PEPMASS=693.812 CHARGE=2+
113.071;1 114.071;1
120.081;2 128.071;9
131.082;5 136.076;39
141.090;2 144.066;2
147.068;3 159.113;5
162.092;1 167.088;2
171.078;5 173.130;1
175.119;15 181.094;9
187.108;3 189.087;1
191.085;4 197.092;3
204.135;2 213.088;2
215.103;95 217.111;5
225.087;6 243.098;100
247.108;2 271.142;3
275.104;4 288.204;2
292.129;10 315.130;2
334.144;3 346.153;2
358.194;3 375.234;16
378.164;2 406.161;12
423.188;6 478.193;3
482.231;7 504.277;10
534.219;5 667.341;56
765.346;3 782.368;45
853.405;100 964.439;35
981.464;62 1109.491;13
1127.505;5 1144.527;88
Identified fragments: y(1) (175.119) | y(2) (288.204) | y(3) (375.234) | y(4) (504.277) | y(5) (667.341) | y(6) (782.368) | y(7) (853.405) | y(8) (981.464) | y(9) (1144.527) | b(2) (243.098) | b(3) (406.161) | b(4) (534.219) | y(6)-NH3 (765.346) | y(8)-NH3 (964.439) | y(8)-H2O(2+) (482.231) | y(9)-NH3 (1127.505) | b(2)-H2O (225.087) | a(2) (215.103) | a(3) (378.164) | int. YQ (292.129) | int. QAD (315.130) | int. YQAD (478.193) | imm(Y) (136.076)
Candidate: (+26)-SEYQADYESLR
Confidence: 0.80
Observed mass: 1385.609 Da

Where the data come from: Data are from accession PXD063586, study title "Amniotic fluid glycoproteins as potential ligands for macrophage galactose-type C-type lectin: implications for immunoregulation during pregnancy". Sample organism: Homo sapiens. Experimental condition: material: amniotic fluid. Cleaved with trypsin. The mass spectrometer was Orbitrap Exploris 480.